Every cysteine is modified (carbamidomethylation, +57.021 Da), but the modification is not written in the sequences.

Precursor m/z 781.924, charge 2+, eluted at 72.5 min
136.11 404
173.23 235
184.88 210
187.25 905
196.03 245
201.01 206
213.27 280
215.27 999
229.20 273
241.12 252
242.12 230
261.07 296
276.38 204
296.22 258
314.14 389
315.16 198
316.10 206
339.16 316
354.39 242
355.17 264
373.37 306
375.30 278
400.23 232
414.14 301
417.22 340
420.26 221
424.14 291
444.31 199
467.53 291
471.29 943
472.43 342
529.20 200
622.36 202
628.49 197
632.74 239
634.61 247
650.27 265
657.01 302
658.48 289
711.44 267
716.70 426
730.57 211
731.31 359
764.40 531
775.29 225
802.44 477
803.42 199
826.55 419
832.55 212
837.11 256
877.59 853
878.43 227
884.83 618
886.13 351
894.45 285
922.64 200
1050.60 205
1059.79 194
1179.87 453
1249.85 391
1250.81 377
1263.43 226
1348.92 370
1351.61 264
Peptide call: TIVGTDVSGVYPLNK
Certainty: secure
Molecular formula: C70H115N17O23 | Calculated mass: 1561.8352 Da | Share of listed intensity explained: 34% | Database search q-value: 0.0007 | Source protein: Hemin ABC transporter, periplasmic hemin-binding protein, putative (DR_B0014, Q9RZU7) | Residues: 66-80 | Taxon: Deinococcus radiodurans | Precursor neutral mass: 1561.833 Da
Peak labels: 136.11 -> imm(Y), 187.25 -> a2, 215.27 -> b2, 261.07 -> y2, 296.22 -> b3-H2O, 314.14 -> b3, 444.31 -> a5, 471.29 -> y4, 634.61 -> y5, 658.48 -> a7, 877.59 -> y8, 878.43 -> y8 iso1, 1249.85 -> y12, 1250.81 -> y12 iso1, 1348.92 -> y13

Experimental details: Digestion: trypsin. Dissociation method: HCD. Fragments were measured at unit resolution, so match them within 0.5 m/z.